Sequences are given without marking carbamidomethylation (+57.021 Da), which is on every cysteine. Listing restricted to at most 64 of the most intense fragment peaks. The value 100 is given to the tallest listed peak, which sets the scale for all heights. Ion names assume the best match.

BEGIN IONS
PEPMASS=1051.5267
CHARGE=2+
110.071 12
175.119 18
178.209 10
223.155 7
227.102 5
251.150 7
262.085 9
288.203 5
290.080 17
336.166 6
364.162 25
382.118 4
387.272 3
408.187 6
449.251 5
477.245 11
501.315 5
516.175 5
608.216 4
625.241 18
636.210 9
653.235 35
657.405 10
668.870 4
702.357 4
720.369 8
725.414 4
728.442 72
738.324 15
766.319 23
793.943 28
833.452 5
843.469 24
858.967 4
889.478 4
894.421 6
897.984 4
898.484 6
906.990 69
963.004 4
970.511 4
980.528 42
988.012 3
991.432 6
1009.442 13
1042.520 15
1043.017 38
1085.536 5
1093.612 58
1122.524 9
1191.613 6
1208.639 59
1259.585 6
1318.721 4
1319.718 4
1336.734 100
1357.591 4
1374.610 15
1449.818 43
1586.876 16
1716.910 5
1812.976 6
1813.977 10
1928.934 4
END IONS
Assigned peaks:
ion	m/z
immonium H	110.071
y1	175.119
internal HI-CO	223.155
internal EP	227.102
internal HI	251.150
a2	262.085
y2	288.203
b2	290.080
internal PEH	364.162
y3	387.272
internal PEHI	477.245
y4	501.315
b4	516.175
a5	625.241
b5	653.235
y6	657.405
y12++	668.870
internal PEHIKD	720.369
y13++	725.414
y7	728.442
a6	738.324
b6	766.319
y14++	793.943
y8	843.469
b7	894.421
y16-H2O++	897.984
y16-NH3++	898.484
y16++	906.990
y17-NH3++	963.004
y9	980.528
b8-H2O	991.432
b8	1009.442
parent-H2O++	1042.520
parent-NH3++	1043.017
y10	1093.612
b9	1122.524
y11-NH3	1191.613
y11	1208.639
b10	1259.585
y12-H2O	1318.721
y12-NH3	1319.718
y12	1336.734
b11-NH3	1357.591
b11	1374.610
y13	1449.818
y14	1586.876
y16	1812.976
y16 M+1	1813.977
Match: CEPEHIKDLHDAGVNVIR
Est. probability: 0.99
Chemical formula: C89H144N28O29S
Calculated mass: 2101.0375 Da
Backbone bonds with an ion: 14 of 17
Observed mass: 2101.039 Da

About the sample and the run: The sample under study is from Borreliella burgdorferi. Conditions of this sample: run type: fraction series; strain: B31-5A4; extract: total proteome, high pH reversed-phase fractionation; fraction: fraction 1.